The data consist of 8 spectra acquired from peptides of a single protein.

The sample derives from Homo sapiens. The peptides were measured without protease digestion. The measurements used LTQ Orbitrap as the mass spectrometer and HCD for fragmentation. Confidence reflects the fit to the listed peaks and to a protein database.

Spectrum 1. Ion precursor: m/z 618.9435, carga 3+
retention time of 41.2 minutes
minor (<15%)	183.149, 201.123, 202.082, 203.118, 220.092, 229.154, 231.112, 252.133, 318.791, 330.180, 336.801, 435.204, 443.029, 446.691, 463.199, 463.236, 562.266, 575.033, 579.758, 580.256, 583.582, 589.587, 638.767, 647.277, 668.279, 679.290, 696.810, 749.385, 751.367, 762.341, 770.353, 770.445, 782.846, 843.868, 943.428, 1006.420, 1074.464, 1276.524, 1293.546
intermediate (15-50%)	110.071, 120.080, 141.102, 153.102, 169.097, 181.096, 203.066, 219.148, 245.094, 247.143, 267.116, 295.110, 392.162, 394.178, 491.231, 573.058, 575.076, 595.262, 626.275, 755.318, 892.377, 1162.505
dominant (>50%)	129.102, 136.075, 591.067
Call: APM(ox)FVMGVNHEKYDNS
Posterior probability: 0.99
Peak assignments: 110.071 = immonium H; 120.080 = immonium F; 136.075 = immonium Y; 141.102 = a2; 169.097 = b2; 202.082 = y2-18; 203.066 = y2-17; 220.092 = y2; 252.133 = b3-64; 392.162 = int PM(ox)F; 394.178 = int M(ox)FV; 435.204 = a4; 446.691 = y7^2; 463.199 = b4; 491.231 = int PM(ox)FV; 562.266 = b5; 595.262 = y15^3; 626.275 = y5; 638.767 = y11-17^2; 647.277 = y11^2; 679.290 = int PM(ox)FVMG; 696.810 = y12^2; 755.318 = y6; 770.353 = y13^2; 843.868 = y14^2; 892.377 = y7; 1006.420 = y8; 1162.505 = y10; 1276.524 = y11-17; 1293.546 = y11

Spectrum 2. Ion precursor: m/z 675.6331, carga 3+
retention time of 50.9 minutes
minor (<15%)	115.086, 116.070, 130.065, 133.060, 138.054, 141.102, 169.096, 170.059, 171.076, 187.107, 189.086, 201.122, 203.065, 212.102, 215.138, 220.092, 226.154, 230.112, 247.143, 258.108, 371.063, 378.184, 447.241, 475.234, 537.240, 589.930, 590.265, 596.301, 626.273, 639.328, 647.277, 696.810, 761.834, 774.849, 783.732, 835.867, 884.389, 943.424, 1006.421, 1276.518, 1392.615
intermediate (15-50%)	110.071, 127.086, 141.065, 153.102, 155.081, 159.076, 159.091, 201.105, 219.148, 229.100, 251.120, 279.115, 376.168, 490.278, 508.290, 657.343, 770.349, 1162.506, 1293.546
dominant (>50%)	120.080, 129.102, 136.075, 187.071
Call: ADAPMFVMGVNHEKYDNS
Posterior probability: 0.99
Peak assignments: 110.071 = immonium H; 120.080 = immonium F; 136.075 = immonium Y; 159.076 = a2; 187.071 = b2; 203.065 = y2-17; 220.092 = y2; 230.112 = a3; 258.108 = b3; 376.168 = int PMF; 378.184 = int MFV; 475.234 = int PMFV; 589.930 = y15^3; 590.265 = y15^3 isotope; 626.273 = y5; 647.277 = y11^2; 696.810 = y12^2; 761.834 = y13-17^2; 770.349 = y13^2; 835.867 = y14^2; 884.389 = y15^2; 1006.421 = y8; 1162.506 = y10; 1276.518 = y11-17; 1293.546 = y11; 1392.615 = y12

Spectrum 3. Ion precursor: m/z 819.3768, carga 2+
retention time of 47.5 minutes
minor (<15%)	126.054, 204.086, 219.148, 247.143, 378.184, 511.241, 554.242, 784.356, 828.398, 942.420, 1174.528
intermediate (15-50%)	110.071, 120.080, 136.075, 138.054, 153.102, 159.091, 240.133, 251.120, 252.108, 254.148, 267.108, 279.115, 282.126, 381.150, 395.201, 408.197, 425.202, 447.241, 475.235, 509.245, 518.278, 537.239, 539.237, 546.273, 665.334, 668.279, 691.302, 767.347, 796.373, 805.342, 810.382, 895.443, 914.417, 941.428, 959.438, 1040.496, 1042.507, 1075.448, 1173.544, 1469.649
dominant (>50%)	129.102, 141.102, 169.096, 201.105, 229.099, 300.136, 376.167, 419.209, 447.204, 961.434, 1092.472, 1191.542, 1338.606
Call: APMFVMGVNHEKYD
Posterior probability: 0.99
Peak assignments: 110.071 = immonium H; 120.080 = immonium F; 136.075 = immonium Y; 141.102 = a2; 169.096 = b2; 201.105 = int PM-28; 219.148 = int FV-28; 229.099 = int PM; 247.143 = int FV; 251.120 = int MF-28; 252.108 = int NH; 267.108 = int HE; 279.115 = int MF; 282.126 = b3-18; 300.136 = b3; 376.167 = int PMF; 378.184 = int MFV; 381.150 = int NHE; 395.201 = int HEK; 408.197 = int GVNH; 419.209 = a4; 425.202 = y3; 447.204 = b4; 475.235 = int PMFV; 509.245 = int NHEK; 518.278 = a5; 546.273 = b5; 554.242 = y4; 691.302 = y5; 805.342 = y6; 961.434 = y8; 1075.448 = y9-17; 1092.472 = y9; 1191.542 = y10; 1338.606 = y11; 1469.649 = y12

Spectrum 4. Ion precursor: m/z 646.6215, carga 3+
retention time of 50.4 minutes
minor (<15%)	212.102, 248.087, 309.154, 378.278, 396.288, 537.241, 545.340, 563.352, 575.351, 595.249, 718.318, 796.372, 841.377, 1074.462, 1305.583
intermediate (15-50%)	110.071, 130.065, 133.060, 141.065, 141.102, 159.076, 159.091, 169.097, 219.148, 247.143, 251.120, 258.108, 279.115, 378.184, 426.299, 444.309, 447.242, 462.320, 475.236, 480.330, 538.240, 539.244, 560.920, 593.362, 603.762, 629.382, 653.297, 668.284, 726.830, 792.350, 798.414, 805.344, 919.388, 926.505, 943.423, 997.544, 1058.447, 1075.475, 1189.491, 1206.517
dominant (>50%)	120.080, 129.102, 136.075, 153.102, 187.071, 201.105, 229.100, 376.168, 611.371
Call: ADAPMFVMGVNHEKYDN
Posterior probability: 0.99
Peak assignments: 110.071 = immonium H; 120.080 = immonium F; 133.060 = y1; 136.075 = immonium Y; 159.076 = a2; 187.071 = b2; 248.087 = y2; 258.108 = b3; 376.168 = int PMF; 378.184 = int MFV; 475.236 = int PMFV; 538.240 = y9^2; 539.244 = y4; 560.920 = y14^3; 595.249 = y10-17^2; 603.762 = y10^2; 653.297 = y11^2; 668.284 = y5; 718.318 = y12-17^2; 726.830 = y12^2; 792.350 = y13^2; 805.344 = y6; 919.388 = y7; 1058.447 = y9-17; 1075.475 = y9; 1189.491 = y10-17; 1206.517 = y10; 1305.583 = y11

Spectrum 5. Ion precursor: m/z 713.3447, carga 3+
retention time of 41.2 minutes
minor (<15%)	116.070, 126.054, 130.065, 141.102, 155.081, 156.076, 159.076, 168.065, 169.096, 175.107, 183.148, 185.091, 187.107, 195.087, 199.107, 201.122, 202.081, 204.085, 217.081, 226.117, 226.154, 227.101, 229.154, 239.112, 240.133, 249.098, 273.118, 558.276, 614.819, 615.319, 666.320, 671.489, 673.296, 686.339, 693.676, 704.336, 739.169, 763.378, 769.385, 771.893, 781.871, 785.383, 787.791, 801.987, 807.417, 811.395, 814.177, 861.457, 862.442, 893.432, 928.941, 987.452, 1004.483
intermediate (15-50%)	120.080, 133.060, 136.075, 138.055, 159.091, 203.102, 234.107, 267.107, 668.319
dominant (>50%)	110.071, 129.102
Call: HEKYDNSLKIISNASCTTN
Posterior probability: 0.99
Peak assignments: 110.071 = immonium H; 133.060 = y1; 136.075 = immonium Y; 217.081 = y2-17; 234.107 = y2; 239.112 = a2; 249.098 = b2-18; 267.107 = b2; 273.118 = int SNA; 558.276 = b4; 614.819 = b10^2; 615.319 = b10^2 isotope; 673.296 = b5; 763.378 = b13-17^2; 771.893 = b13^2; 781.871 = y15-18^2; 807.417 = b14^2; 893.432 = b16-18^2; 987.452 = b8

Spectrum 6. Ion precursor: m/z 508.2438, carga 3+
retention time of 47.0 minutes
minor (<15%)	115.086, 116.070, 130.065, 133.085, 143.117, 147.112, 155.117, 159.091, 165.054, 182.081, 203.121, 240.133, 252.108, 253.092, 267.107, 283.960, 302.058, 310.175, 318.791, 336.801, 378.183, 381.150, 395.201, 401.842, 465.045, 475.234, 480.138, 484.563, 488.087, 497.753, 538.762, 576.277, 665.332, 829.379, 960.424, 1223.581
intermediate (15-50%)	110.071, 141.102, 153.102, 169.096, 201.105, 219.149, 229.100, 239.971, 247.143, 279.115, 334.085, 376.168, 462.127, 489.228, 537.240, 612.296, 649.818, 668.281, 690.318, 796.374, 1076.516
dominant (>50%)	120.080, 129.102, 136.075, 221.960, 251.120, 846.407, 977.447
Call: APMFVMGVNHEKY
Posterior probability: 0.99
Peak assignments: 110.071 = immonium H; 120.080 = immonium F; 136.075 = immonium Y; 141.102 = a2; 169.096 = b2; 182.081 = y1; 310.175 = y2; 376.168 = int PMF; 378.183 = int MFV; 381.150 = int NHE; 395.201 = int HEK; 475.234 = int PMFV; 484.563 = y12^3; 489.228 = y8^2; 538.762 = y9^2; 576.277 = y4; 612.296 = y10^2; 690.318 = y5; 829.379 = y7-17; 846.407 = y7; 960.424 = y8-17; 977.447 = y8; 1076.516 = y9; 1223.581 = y10

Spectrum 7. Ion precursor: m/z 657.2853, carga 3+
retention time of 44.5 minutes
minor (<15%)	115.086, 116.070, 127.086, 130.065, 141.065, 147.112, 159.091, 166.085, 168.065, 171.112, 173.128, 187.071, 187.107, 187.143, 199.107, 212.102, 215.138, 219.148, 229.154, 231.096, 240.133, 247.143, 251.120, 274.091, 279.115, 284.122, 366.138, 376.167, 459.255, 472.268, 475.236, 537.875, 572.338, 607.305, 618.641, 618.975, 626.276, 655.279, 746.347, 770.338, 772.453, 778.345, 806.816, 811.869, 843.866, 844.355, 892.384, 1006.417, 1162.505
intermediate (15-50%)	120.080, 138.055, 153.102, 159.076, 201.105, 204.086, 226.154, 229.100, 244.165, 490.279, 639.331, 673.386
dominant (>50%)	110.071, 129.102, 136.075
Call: DAPMFVM(ox)GVNHEKYDNS
Posterior probability: 0.98
Peak assignments: 110.071 = immonium H; 120.080 = immonium F; 136.075 = immonium Y; 159.076 = a2; 187.071 = b2; 284.122 = b3; 376.167 = int PMF; 475.236 = int PMFV; 626.276 = y5; 655.279 = y11^2; 746.347 = y13-64^2; 778.345 = y13^2; 811.869 = y14-64^2; 843.866 = y14^2; 892.384 = y7; 1006.417 = y8; 1162.505 = y10

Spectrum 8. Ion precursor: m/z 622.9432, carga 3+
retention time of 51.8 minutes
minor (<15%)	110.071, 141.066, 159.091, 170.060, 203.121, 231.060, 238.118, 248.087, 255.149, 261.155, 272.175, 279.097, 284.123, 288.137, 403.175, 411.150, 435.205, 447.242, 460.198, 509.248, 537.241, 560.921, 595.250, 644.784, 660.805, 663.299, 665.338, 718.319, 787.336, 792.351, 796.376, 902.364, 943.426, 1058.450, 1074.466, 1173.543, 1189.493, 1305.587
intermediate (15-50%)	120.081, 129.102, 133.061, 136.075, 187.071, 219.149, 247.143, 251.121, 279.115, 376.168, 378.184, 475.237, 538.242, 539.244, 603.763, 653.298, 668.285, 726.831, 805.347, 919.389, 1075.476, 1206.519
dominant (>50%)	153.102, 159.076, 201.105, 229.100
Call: DAPMFVMGVNHEKYDN
Posterior probability: 0.99
Peak assignments: 110.071 = immonium H; 120.081 = immonium F; 133.061 = y1; 136.075 = immonium Y; 159.076 = a2; 187.071 = b2; 201.105 = int PM-28; 219.149 = int FV-28; 229.100 = int PM; 231.060 = y2-17; 247.143 = int FV; 248.087 = y2; 251.121 = int MF-28; 279.097 = int YD; 279.115 = int MF; 284.123 = b3; 288.137 = int VMG; 376.168 = int PMF; 378.184 = int MFV; 403.175 = y6^2; 411.150 = y3; 435.205 = int FVMG; 460.198 = y7^2; 475.237 = int PMFV; 509.248 = int NHEK; 538.242 = y9^2; 539.244 = y4; 560.921 = y14^3; 595.250 = y10-17^2; 603.763 = y10^2; 644.784 = y11-17^2; 653.298 = y11^2; 663.299 = int PMFVMG; 668.285 = y5; 718.319 = y12-17^2; 726.831 = y12^2; 787.336 = y6-18; 805.347 = y6; 902.364 = y7-17; 919.389 = y7; 1058.450 = y9-17; 1075.476 = y9; 1189.493 = y10-17; 1206.519 = y10; 1305.587 = y11

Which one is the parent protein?
Glyceraldehyde-3-phosphate dehydrogenase (GAPDH, P04406).

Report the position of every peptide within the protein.
ADAPMFVMGVNHEKYDN (126-142), ADAPMFVMGVNHEKYDNS (126-143), DAPMFVMGVNHEKYDN (127-142), DAPMFVMGVNHEKYDNS (127-143), APMFVMGVNHEKY (128-140), APMFVMGVNHEKYD (128-141), APMFVMGVNHEKYDNS (128-143), HEKYDNSLKIISNASCTTN (137-155).

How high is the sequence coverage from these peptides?
In residues: 30 of 335, or 9%.